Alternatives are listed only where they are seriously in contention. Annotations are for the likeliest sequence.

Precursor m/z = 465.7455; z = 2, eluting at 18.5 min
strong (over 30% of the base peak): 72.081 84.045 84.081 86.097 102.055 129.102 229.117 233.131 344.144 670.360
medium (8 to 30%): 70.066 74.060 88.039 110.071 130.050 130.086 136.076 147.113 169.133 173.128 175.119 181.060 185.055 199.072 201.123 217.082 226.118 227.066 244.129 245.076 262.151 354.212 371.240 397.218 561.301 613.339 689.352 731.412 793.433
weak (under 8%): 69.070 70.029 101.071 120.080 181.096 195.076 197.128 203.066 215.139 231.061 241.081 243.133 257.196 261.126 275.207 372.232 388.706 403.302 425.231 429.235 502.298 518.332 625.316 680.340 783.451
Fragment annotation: 175.119: y1 +R | 371.240: y3 +PV | 613.339: y5 +NQ | 670.360: y6 +G | 783.451: y7 +L | 261.126: b2 +M(+15.99)L | 354.212: y3-NH3 | 197.128: b2-CH4SO | 233.131: a2 | 70.066: immonium P | 72.081: immonium V | 84.045: immonium Q-NH3 | 86.097: immonium L/I | 101.071: immonium Q
Ranked matches:
* M(+15.99)LGNQPVR: 0.99
Mods: oxidation on M1
Precursor mass error: +1.2 ppm
Intensity explained: 34%
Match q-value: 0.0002
Protein's organism: Mytilus edulis
Neutral mass: 929.476 Da
Order taken from the database: N4-Q5, P6-V7

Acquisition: Biological source: Mytilus edulis. Digest: trypsin. Mass spectrometer used: Q Exactive.